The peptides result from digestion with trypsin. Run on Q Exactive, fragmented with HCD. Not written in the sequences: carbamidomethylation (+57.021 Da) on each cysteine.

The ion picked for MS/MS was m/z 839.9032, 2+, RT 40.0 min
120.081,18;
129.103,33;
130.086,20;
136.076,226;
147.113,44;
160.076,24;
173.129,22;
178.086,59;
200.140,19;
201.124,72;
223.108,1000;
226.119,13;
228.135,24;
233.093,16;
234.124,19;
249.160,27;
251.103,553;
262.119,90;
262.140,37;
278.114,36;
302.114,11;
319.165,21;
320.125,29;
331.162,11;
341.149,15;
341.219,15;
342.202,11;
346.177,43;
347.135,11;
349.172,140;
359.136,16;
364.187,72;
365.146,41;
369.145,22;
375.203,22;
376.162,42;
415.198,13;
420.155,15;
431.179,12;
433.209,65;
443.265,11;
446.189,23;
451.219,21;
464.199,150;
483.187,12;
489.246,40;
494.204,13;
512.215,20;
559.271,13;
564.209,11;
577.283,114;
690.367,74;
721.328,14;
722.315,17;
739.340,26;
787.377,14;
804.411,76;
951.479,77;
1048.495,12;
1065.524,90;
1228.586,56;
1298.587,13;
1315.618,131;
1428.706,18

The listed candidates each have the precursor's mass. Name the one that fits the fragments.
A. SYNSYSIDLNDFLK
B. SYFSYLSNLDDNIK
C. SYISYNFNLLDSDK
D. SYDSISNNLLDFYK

Candidate C: SYISYNFNLLDSDK. Compare the matched b and y ions: 4 for A, 3 for B, 15 for C and 3 for D.

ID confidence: 99%
Assigned peaks: 147.113 -> y1 +K | 262.140 -> y2 +D | 349.172 -> y3 +S | 464.199 -> y4 +D | 577.283 -> y5 +L | 690.367 -> y6 +L | 804.411 -> y7 +N | 951.479 -> y8 +F | 1065.524 -> y9 +N | 1228.586 -> y10 +Y | 1315.618 -> y11 +S | 1428.706 -> y12 +I | 251.103 -> b2 +SY | 364.187 -> b3 +I | 451.219 -> b4 +S | 129.103 -> y1-H2O | 130.086 -> y1-NH3 | 331.162 -> y3-H2O | 446.189 -> y4-H2O | 559.271 -> y5-H2O | 787.377 -> y7-NH3 | 1048.495 -> y9-NH3 | 1298.587 -> y11-NH3 | 233.093 -> b2-H2O | 346.177 -> b3-H2O | 433.209 -> b4-H2O | 223.108 -> a2 | 173.129 -> internal IS-CO | 200.140 -> internal NL-CO | 201.124 -> internal IS | 228.135 -> internal NL | 234.124 -> internal NF-CO | 262.119 -> internal NF | 278.114 -> internal YN | 341.219 -> internal NLL | 342.202 -> internal LLD | 347.135 -> internal SYN-H2O | 365.146 -> internal SYN | 375.203 -> internal FNL | 376.162 -> internal NFN | 431.179 -> internal LDSD | 489.246 -> internal NFNL | 512.215 -> internal SYNF | 120.081 -> F immonium | 136.076 -> Y immonium